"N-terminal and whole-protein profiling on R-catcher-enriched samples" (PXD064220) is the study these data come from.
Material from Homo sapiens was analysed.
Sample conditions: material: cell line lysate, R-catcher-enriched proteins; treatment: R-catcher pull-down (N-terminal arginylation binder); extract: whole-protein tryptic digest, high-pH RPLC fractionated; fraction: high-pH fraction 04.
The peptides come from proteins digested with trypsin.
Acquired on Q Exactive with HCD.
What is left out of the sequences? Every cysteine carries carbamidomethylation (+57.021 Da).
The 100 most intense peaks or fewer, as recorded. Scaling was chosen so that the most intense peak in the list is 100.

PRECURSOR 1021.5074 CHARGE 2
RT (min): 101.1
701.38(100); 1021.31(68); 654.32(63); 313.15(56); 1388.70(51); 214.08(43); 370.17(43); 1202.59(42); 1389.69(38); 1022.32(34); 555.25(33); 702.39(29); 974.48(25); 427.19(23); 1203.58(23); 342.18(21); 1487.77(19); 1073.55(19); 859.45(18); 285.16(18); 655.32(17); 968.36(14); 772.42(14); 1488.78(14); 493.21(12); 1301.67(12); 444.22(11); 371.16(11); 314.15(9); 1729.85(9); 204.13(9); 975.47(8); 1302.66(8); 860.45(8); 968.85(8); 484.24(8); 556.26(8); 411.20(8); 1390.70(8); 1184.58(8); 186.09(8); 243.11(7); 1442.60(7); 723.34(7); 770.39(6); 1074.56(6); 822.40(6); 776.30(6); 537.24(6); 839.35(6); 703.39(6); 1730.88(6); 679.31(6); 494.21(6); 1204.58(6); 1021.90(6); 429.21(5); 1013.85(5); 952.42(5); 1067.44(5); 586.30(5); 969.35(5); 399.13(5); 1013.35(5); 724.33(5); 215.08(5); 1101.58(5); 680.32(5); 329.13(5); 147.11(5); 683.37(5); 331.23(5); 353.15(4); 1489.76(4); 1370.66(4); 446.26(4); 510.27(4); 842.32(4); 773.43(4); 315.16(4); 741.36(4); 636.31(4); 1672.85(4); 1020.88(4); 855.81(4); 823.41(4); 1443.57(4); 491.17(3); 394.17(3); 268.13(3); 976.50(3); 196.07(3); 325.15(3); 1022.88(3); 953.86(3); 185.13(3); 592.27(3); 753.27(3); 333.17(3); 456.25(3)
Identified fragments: [(147.11, "y1"), (331.23, "y3"), (446.26, "y4"), (701.38, "y7"), (772.42, "y8"), (859.45, "y9"), (974.48, "y10"), (1073.55, "y11"), (1202.59, "y12"), (1301.67, "y13"), (1388.70, "y14"), (1487.77, "y15"), (1672.85, "y17"), (1729.85, "y18"), (214.08, "b2"), (313.15, "b3"), (370.17, "b4"), (427.19, "b5"), (555.25, "b6"), (654.32, "b7"), (741.36, "b8"), (683.37, "y7-H2O"), (1184.58, "y12-H2O"), (196.07, "b2-H2O"), (353.15, "b4-NH3"), (537.24, "b6-H2O"), (636.31, "b7-H2O"), (723.34, "b8-H2O"), (724.33, "b8-NH3"), (822.40, "b9-H2O"), (186.09, "a2"), (285.16, "a3"), (342.18, "a4"), (185.13, "int LA"), (243.11, "int GGQ"), (315.16, "int QVS"), (371.16, "int DSAP"), (484.24, "int PGTDL"), (215.08, "b2 13C"), (314.15, "b3 13C"), (556.26, "b6 13C"), (655.32, "b7 13C"), (702.39, "y7 13C"), (703.39, "y7 13C2"), (823.41, "b9-H2O 13C"), (860.45, "y9 13C"), (975.47, "y10 13C"), (1074.56, "y11 13C"), (1389.69, "y14 13C"), (1390.70, "y14 13C2"), (1488.78, "y15 13C")]
Assignment: [+27.9949]-GQVGGQVSVEVDSAPGTDLAK
Est. probability: 90%
Competing matches: none found
Formula: C85H140N24O34 | Calculated mass: 2040.9964 Da | Protein's organism: Homo sapiens